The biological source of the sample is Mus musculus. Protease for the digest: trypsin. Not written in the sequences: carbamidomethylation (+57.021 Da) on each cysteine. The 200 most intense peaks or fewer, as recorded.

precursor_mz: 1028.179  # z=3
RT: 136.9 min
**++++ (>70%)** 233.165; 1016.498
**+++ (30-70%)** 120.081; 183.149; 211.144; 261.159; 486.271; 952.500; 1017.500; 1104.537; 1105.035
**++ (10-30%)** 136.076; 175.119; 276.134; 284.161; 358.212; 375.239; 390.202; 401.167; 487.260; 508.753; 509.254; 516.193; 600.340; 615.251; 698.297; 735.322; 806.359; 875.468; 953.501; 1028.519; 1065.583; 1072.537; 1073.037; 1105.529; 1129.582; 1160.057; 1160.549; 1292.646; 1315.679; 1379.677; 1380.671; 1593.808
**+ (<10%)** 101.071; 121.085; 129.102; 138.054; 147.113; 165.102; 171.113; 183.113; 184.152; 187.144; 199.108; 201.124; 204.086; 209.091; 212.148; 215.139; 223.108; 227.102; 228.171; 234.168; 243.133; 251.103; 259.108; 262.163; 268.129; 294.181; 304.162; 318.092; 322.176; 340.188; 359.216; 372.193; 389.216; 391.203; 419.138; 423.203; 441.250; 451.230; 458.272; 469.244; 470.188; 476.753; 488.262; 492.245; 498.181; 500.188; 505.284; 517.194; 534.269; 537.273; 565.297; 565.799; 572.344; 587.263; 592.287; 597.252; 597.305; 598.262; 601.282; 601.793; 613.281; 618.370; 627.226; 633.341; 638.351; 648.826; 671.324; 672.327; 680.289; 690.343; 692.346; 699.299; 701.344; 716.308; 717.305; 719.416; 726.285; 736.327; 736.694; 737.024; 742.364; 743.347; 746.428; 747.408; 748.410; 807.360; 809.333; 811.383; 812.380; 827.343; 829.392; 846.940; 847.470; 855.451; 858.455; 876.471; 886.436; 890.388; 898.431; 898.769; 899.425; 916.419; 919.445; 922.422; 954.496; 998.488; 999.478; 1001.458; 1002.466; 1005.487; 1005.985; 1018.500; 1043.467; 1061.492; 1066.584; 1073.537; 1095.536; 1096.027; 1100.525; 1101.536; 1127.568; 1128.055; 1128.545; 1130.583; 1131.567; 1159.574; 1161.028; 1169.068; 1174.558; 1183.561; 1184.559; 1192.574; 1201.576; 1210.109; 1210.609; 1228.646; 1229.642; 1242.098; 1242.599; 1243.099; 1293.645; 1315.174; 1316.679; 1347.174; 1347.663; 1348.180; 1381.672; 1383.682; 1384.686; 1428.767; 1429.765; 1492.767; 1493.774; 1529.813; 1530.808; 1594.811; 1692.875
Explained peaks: 101.071 Q immonium, 120.081 F immonium, 121.085 F immonium M+1, 136.076 Y immonium, 171.113 int(PT-CO), 175.119 y1, 183.113 int(VT-H2O), 183.149 int(PI-CO), 184.152 int(PI-CO) M+1, 187.144 int(TI-CO), 199.108 int(PT), 201.124 int(VT), 209.091 int(EP-H2O), 211.144 int(PI), 212.148 int(PI) M+1, 215.139 int(TI), 223.108 int(SY-CO), 227.102 int(EP), 233.165 a2, 234.168 a2 M+1, 243.133 int(LE), 251.103 int(SY), 261.159 b2, 262.163 b2 M+1, 276.134 int(FQ), 304.162 y2, 318.092 int(SDD), 322.176 int(LEP-H2O), 340.188 int(LEP), 358.212 int(PIF), 359.216 int(PIF) M+1, 372.193 b3-H2O, 389.216 int(IFQ), 390.202 b3, 391.203 b3 M+1, 401.167 int(PTSD), 419.138 int(TSDD), 451.230 y3, 469.244 b4-H2O, 476.753 y8-CH4SO^2+, 486.271 int(PIFQ), 487.260 b4, 488.262 b4 M+1, 508.753 y8^2+, 509.254 y8^2+ M+1, 516.193 int(PTSDD), 517.194 int(PTSDD) M+1, 534.269 y4-CH4SO, 565.297 y9^2+, 565.799 y9^2+ M+1, 572.344 a5, 598.262 y4, 600.340 b5, 671.324 y5-CH4SO, 672.327 y5-CH4SO M+1, 690.343 y11^2+, 719.416 a6, 735.322 y5, 736.327 y5 M+1, 742.364 y6-CH4SO, 747.408 b6, 748.410 b6 M+1, 806.359 y6, 807.360 y6 M+1, 846.940 y14^2+, 847.470 a7, 855.451 y7-CH4SO, 875.468 b7, 876.471 b7 M+1, 919.445 y7, 952.500 y8-CH4SO, 953.501 y8-CH4SO M+1, 998.488 y8-H2O, 999.478 y8-NH3, 1005.487 y17^2+, 1005.985 y17^2+ M+1, 1016.498 y8, 1017.500 y8 M+1, 1018.500 y8 M+2, 1065.583 y9-CH4SO, 1066.584 y9-CH4SO M+1, 1072.537 y19-CH4SO^2+, 1073.037 y19-CH4SO^2+ M+1, 1073.537 y19-CH4SO^2+ M+2, 1095.536 y19-H2O^2+, 1104.537 y19^2+, 1105.035 y19^2+ M+1, 1105.529 y19^2+ M+2, 1129.582 y9, 1130.583 y9 M+1, 1160.057 y20-NH3^2+, 1160.549 y20-NH3^2+ M+1, 1228.646 y10-CH4SO, 1229.642 y10-CH4SO M+1, 1242.098 y21^2+, 1242.599 y21^2+ M+1, 1243.099 y21^2+ M+2, 1292.646 y10, 1293.645 y10 M+1, 1315.174 y23-CH4SO^2+, 1315.679 y11-CH4SO, 1316.679 y11-CH4SO M+1, 1347.174 y23^2+, 1379.677 y11, 1380.671 y11 M+1, 1381.672 y11 M+2, 1428.767 y12-CH4SO, 1429.765 y12-CH4SO M+1, 1492.767 y12, 1493.774 y12 M+1, 1529.813 y13-CH4SO, 1530.808 y13-CH4SO M+1, 1593.808 y13, 1594.811 y13 M+1, 1692.875 y14
Matches:
1) FLEPIFQPTSDDVTISYLPLAHM[Oxidation]FER (prob. 99%)
Formula: C143H212N32O42S | Explained intensity: 78% | Bond coverage: 21 of 25 | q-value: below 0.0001 | Organism: Mus musculus | Neutral mass: 3081.515 Da | Residues the ladder does not order: F1-L2, P8-T9, S10-D12